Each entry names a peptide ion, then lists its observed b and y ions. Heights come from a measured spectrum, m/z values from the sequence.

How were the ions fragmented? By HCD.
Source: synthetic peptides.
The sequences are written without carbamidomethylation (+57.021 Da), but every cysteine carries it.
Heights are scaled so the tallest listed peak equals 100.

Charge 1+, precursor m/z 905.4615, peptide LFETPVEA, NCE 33
	[219.098,19%] <y2>
	[261.160,44%] <b2>
	[318.166,8%] <y3>
	[390.202,20%] <b3>
	[415.219,100%] <y4>
	[491.250,11%] <b4>
	[516.266,18%] <y5>
	[588.303,8%] <b5>
	[687.371,7%] <b6>

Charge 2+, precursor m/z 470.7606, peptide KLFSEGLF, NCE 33
	[166.086,100%] <y1>
	[242.186,3%] <b2>
	[279.170,5%] <y2>
	[303.168,1%] <b5++>
	[389.255,6%] <b3>
	[476.287,1%] <b4>
	[605.329,5%] <b5>
	[662.351,33%] <b6>
	[775.435,24%] <b7>

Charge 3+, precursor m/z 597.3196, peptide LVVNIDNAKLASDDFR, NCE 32
	[175.119,3%] <y1>
	[213.160,43%] <b2>
	[322.187,58%] <y2>
	[437.214,11%] <y3>
	[568.788,12%] <y10++>
	[626.302,23%] <y11++>
	[639.273,16%] <y5>
	[682.844,26%] <y12++>
	[710.310,20%] <y6>
	[739.865,35%] <y13++>
	[789.400,100%] <y14++>
	[823.394,42%] <y7>
	[838.934,13%] <y15++>
	[951.489,22%] <y8>
	[1022.527,5%] <y9>
	[1136.569,8%] <y10>
	[1251.596,15%] <y11>

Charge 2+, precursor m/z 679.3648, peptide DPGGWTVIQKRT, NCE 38
	[120.066,2%] <y1>
	[213.087,25%] <b2>
	[270.108,23%] <b3>
	[276.167,12%] <y2>
	[327.130,33%] <b4>
	[372.740,2%] <y6++>
	[404.262,13%] <y3>
	[423.264,5%] <y7++>
	[513.209,10%] <b5>
	[516.303,5%] <y8++>
	[532.320,34%] <y4>
	[544.814,7%] <y9++>
	[573.325,9%] <y10++>
	[614.257,6%] <b6>
	[621.851,36%] <y11++>
	[645.404,56%] <y5>
	[713.325,3%] <b7>
	[744.473,58%] <y6>
	[845.520,100%] <y7>
	[1031.600,25%] <y8>
	[1088.621,23%] <y9>
	[1145.643,43%] <y10>

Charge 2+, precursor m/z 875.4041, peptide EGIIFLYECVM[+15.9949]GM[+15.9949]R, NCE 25
	[175.119,6%] <y1>
	[187.071,8%] <b2>
	[300.155,52%] <b3>
	[322.154,2%] <y2>
	[379.176,19%] <y3>
	[413.239,19%] <b4>
	[526.211,17%] <y4>
	[539.212,3%] <y8++>
	[560.308,33%] <b5>
	[595.754,5%] <y9++>
	[625.280,9%] <y5>
	[669.288,11%] <y10++>
	[673.392,23%] <b6>
	[725.830,17%] <y11++>
	[785.310,28%] <y6>
	[836.455,9%] <b7>
	[914.353,54%] <y7>
	[965.498,6%] <b8>
	[1077.416,100%] <y8>
	[1125.529,2%] <b9>
	[1190.500,56%] <y9>
	[1224.597,2%] <b10>
	[1337.569,49%] <y10>
	[1371.632,3%] <b11>
	[1450.653,7%] <y11>